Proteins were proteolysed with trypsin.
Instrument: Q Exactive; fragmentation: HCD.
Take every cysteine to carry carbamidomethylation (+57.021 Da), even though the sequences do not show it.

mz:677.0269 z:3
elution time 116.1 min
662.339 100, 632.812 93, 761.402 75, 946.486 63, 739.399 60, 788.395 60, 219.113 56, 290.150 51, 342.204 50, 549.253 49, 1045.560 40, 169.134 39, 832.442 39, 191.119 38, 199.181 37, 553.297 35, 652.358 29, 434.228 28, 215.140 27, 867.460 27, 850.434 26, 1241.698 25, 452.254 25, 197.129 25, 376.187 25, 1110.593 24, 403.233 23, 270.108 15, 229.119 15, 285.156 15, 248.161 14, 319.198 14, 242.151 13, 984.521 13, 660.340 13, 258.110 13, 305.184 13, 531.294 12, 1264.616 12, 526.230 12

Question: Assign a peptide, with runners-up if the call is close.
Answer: AFALQEQPVVNAVIDDATK, probability 0.99

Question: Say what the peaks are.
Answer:
m/z 662.339: y6
m/z 761.402: y7
m/z 946.486: y9
m/z 788.395: b7
m/z 219.113: b2
m/z 290.150: b3
m/z 549.253: y5
m/z 1045.560: y10
m/z 169.134: internal-PV-CO
m/z 832.442: y8
m/z 191.119: a2
m/z 434.228: y4
m/z 197.129: internal-PV
m/z 403.233: b4
m/z 229.119: internal-ID
m/z 285.156: internal-VNA
m/z 248.161: y2
m/z 319.198: y3
m/z 242.151: internal-LQ
m/z 984.521: b9
m/z 660.340: b6
m/z 258.110: internal-QE
m/z 531.294: b5

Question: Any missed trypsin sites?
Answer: No, none.

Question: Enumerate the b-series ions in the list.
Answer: b2, b3, b4, b5, b6, b7 and b9.

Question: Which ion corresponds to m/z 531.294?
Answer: The annotation at m/z 531.294 is b5, which stands for the first 5 residues (AFALQ), charge 1+.

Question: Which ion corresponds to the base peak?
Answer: The peak at m/z 662.339 comes from y6, that is, the last 6 residues (IDDATK), charge 1+.